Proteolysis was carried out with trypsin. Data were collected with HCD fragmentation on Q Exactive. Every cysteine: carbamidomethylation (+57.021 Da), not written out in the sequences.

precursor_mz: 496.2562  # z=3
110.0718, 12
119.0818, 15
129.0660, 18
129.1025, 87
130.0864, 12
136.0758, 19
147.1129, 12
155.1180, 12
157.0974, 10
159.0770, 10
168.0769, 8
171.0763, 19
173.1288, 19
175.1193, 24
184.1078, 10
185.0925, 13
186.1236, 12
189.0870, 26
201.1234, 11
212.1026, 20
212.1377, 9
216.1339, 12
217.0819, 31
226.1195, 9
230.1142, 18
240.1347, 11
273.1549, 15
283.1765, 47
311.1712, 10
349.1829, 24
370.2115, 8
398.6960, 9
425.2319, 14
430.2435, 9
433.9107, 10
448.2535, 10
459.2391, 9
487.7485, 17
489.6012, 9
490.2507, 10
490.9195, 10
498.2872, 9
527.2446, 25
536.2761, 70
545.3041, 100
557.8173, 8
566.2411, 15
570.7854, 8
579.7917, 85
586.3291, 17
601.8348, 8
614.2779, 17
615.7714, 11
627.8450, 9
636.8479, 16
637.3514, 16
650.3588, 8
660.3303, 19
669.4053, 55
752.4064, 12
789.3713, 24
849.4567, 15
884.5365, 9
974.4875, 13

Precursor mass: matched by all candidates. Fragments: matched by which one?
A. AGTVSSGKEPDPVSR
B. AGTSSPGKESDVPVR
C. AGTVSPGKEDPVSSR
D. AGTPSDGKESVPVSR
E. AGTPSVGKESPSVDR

Choice C, AGTVSPGKEDPVSSR. Matched ions (b and y): 5 for A, 4 for B, 14 for C, 3 for D and 8 for E.

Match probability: 99%
Labelled peaks: 175.1193 -> y1; 349.1829 -> y3; 448.2535 -> y4; 545.3041 -> y5; 273.1549 -> y5(2+); 660.3303 -> y6; 789.3713 -> y7; 459.2391 -> y8(2+); 974.4875 -> y9; 487.7485 -> y9(2+); 536.2761 -> y10(2+); 579.7917 -> y11(2+); 129.0660 -> b2; 230.1142 -> b3; 430.2435 -> y4-H2O; 570.7854 -> y11-H2O(2+); 212.1026 -> b3-H2O; 311.1712 -> b4-H2O; 490.2507 -> precursor-H2O(3+); 157.0974 -> SP-CO internal; 159.0770 -> GT internal; 173.1288 -> TV-CO internal; 185.0925 -> SP internal; 186.1236 -> GK internal; 201.1234 -> TV internal; 283.1765 -> PGK internal; 370.2115 -> SPGK internal; 527.2446 -> PGKED internal